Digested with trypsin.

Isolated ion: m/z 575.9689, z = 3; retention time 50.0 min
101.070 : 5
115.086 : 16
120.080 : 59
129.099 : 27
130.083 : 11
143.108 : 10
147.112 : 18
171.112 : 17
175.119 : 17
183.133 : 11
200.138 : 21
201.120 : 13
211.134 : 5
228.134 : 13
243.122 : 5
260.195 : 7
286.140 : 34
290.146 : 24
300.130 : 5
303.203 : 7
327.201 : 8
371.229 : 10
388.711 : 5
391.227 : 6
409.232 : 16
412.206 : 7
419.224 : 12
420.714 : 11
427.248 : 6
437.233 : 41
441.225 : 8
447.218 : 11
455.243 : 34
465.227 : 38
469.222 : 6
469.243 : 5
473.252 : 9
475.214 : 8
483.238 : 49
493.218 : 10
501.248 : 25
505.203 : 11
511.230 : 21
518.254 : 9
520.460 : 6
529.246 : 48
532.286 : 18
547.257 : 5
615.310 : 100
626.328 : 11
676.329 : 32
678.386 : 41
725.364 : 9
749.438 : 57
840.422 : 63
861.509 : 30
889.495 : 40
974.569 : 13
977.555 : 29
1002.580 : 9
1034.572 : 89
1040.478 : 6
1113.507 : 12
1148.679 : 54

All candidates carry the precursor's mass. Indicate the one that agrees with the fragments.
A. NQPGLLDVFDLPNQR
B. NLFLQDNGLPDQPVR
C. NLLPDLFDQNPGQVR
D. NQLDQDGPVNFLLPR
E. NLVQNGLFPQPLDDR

NLVQNGLFPQPLDDR, choice E.

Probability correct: 99%
Marked peaks: 101.070 (Imm-Q), 120.080 (Imm-F), 175.119 (y1), 200.138 (a2), 228.134 (b2), 290.146 (y2), 300.130 (int(QNG)), 327.201 (b3), 420.714 (y7++), 518.254 (y4), 615.310 (y5), 626.328 (b6), 725.364 (y6-H2O), 840.422 (y7)